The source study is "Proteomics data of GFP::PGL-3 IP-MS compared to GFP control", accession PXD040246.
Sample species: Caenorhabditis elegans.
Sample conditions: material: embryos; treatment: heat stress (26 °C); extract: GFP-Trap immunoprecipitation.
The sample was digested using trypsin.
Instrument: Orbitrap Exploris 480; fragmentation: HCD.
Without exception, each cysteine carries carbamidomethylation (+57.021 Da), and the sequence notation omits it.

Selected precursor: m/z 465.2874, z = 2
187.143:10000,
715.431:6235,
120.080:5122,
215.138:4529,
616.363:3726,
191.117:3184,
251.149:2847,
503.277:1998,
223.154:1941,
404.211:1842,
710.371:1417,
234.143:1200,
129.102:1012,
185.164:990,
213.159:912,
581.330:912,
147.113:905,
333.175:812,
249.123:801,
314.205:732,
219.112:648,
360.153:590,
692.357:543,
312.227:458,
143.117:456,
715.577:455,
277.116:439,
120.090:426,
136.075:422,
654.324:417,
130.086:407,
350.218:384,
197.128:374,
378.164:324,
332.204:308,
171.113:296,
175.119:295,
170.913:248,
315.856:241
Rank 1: TLVLVAGEK, firm, 99%
PTMs: none
Calculated mass: 928.5593 Da
Bond coverage: 6 of 8
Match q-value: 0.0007
Protein match: Protein bicaudal D homolog (bicd-1, V6CJ04)
Position in protein: 383-391
Species: Caenorhabditis elegans
Observed mass: 928.560 Da
Residues whose order the peaks leave open: T1-L2, G7-E8
Matched peaks:
129.102 → y1-H2O
130.086 → y1-NH3
143.117 → int VA-CO
147.113 → y1
171.113 → int VA
185.164 → int LV-CO
187.143 → a2
197.128 → b2-H2O
213.159 → int LV
215.138 → b2
312.227 → int VLV
314.205 → b3
333.175 → y3
404.211 → y4
503.277 → y5
616.363 → y6
715.431 → y7